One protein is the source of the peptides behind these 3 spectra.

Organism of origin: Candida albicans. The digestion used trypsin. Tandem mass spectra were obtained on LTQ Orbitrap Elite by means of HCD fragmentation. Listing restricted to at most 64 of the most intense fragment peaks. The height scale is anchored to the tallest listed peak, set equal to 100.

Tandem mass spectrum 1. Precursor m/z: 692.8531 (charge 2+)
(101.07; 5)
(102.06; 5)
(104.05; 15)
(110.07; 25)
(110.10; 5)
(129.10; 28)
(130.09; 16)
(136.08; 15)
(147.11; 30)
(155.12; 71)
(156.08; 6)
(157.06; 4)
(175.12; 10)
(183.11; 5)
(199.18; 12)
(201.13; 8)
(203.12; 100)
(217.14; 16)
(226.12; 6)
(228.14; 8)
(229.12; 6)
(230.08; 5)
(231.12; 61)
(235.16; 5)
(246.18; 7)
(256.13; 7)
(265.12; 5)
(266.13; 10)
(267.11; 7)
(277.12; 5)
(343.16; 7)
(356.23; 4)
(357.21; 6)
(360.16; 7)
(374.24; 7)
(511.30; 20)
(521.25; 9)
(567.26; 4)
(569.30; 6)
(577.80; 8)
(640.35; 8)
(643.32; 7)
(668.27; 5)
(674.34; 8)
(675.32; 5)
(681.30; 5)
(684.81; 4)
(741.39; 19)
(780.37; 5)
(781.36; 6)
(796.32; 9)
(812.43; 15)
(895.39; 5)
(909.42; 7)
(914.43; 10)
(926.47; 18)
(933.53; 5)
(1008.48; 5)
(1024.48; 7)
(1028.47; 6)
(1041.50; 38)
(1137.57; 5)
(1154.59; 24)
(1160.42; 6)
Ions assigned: 147.11 y1 +K; 246.18 y2 +V; 374.24 y3 +Q; 511.30 y4 +H; 741.39 y6 +TE; 812.43 y7 +A; 926.47 y8 +N; 1041.50 y9 +D; 521.25 y9^2; 1154.59 y10 +I; 577.80 y10^2; 643.32 y11^2 +M; 231.12 b2 +VM; 129.10 y1-H2O; 130.09 y1-NH3; 356.23 y3-H2O; 357.21 y3-NH3; 1024.48 y9-NH3; 203.12 a2; 201.13 ID-CO internal; 228.14 QV internal; 229.12 ID internal; 230.08 DN internal; 266.13 HQ internal; 267.11 EH internal; 343.16 IDN internal; 360.16 MID internal; 101.07 Imm-Q; 102.06 Imm-E; 104.05 Imm-M; 110.07 Imm-H
Leading candidate: VMIDNATEHQVK, confident, 99%

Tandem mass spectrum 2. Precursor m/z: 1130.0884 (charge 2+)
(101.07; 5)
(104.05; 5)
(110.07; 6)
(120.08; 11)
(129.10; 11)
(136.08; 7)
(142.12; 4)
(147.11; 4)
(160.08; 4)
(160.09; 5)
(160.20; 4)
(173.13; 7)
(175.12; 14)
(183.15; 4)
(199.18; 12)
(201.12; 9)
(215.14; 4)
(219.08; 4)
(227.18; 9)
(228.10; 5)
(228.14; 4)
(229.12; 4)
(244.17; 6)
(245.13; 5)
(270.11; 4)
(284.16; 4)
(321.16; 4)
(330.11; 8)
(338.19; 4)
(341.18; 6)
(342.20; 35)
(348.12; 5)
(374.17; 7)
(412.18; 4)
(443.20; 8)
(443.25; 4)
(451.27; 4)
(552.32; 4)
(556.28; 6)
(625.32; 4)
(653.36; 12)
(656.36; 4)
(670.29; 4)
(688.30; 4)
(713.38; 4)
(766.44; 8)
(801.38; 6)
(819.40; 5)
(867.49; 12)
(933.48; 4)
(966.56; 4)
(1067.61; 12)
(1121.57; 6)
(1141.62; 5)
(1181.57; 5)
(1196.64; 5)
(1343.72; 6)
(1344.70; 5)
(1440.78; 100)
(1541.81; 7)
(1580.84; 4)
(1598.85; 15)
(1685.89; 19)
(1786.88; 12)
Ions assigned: 175.12 y1 +R; 338.19 y2 +Y; 451.27 y3 +L; 552.32 y4 +T; 653.36 y5 +T; 766.44 y6 +L; 867.49 y7 +T; 966.56 y8 +V; 1067.61 y9 +T; 1196.64 y10 +E; 1343.72 y11 +F; 1440.78 y12 +P; 1541.81 y13 +T; 1598.85 y14 +G; 1685.89 y15 +S; 227.18 b2 +LL; 342.20 b3 +D; 819.40 b8; 321.16 y2-NH3; 1580.84 y14-H2O; 556.28 b5-H2O; 801.38 b8-H2O; 199.18 a2; 1121.57 parent-NH3^2; 173.13 TV-CO internal; 201.12 TV internal; 215.14 TL internal; 229.12 LD internal; 245.13 PF internal; 330.11 DMT-H2O internal; 348.12 DMT internal; 374.17 PFE internal; 104.05 Imm-M; 120.08 Imm-F; 136.08 Imm-Y
Leading candidate: LLDMTSGTPFETVTLTTLYR, confident, 99%

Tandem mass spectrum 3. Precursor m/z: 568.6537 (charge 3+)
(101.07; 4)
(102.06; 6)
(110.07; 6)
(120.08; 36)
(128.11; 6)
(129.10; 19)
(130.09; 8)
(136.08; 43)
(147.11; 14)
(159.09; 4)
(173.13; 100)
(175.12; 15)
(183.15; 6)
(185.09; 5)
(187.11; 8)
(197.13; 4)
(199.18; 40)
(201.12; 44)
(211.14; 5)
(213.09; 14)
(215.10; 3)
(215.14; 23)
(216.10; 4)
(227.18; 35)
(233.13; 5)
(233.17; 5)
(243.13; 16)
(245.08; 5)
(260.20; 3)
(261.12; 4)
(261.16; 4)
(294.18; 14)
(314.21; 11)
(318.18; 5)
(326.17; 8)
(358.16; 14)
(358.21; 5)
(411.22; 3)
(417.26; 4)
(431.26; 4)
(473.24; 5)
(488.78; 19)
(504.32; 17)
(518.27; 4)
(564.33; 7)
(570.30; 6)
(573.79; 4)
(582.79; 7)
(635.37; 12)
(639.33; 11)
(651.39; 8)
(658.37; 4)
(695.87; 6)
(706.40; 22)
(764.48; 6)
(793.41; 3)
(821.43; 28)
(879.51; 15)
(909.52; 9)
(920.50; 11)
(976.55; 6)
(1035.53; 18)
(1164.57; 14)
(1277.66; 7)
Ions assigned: 175.12 y1 +R; 417.26 y3 +NK; 564.33 y4 +F; 635.37 y5 +A; 706.40 y6 +A; 821.43 y7 +D; 411.22 y7^2; 920.50 y8 +V; 1035.53 y9 +D; 518.27 y9^2; 1164.57 y10 +E; 582.79 y10^2; 1277.66 y11 +L; 639.33 y11^2; 695.87 y12^2 +L; 201.12 b2 +SI; 314.21 b3 +L; 573.79 y10-H2O^2; 173.13 a2; 187.11 DV-CO internal; 199.18 IL-CO internal; 215.10 DV internal; 215.14 LE-CO internal; 227.18 IL internal; 243.13 LE internal; 245.08 ED internal; 358.16 LED internal; 102.06 Imm-E; 120.08 Imm-F
Leading candidate: SILLLEDVDAAFNKR, confident, 99%

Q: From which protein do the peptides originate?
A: Bifunctional AAA family ATPase chaperone/translocase (CAALFM_CR05970CA, Q5A283).

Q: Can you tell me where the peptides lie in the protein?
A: LLDMTSGTPFETVTLTTLYR (147-166), SILLLEDVDAAFNKR (301-315), VMIDNATEHQVK (371-382).

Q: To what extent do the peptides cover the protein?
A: The peptides include 47 of the 444 residues of the protein (11%).